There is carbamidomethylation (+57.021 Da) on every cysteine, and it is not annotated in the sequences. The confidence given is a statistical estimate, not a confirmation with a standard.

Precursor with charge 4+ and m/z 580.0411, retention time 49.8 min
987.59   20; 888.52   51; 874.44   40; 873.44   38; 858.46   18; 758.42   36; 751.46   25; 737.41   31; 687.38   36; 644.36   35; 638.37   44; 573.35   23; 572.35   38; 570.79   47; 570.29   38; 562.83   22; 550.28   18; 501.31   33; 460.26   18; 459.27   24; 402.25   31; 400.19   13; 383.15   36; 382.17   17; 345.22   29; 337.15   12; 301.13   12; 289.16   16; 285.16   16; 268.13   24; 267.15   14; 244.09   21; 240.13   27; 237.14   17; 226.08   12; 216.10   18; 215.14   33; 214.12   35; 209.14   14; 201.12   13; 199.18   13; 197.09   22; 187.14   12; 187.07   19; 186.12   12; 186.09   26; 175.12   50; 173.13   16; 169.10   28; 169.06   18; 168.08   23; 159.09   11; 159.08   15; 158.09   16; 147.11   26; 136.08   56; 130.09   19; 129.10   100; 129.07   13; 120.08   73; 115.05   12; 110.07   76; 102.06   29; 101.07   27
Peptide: VNEGSDGGQSVYHVHLHVLGGR
Match confidence: near certain
Runners-up: -
Mods: none | Formula: C99H153N33O32 | Neutral mass: 2316.135 Da
Annotated peaks: 175.12 = y1; 289.16 = y3; 402.25 = y4; 501.31 = y5; 638.37 = y6; 751.46 = y7; 888.52 = y8; 987.59 = y9; 562.83 = y10²⁺; 644.36 = y11²⁺; 737.41 = y13²⁺; 858.46 = y16²⁺; 214.12 = b2; 158.09 = y1-NH3; 197.09 = b2-NH3; 382.17 = b4-H2O; 383.15 = b4-NH3; 186.12 = a2; 101.07 = Q immonium; 102.06 = E immonium; 110.07 = H immonium; 136.08 = Y immonium

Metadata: Sample origin: Homo sapiens. Dissociation method: HCD.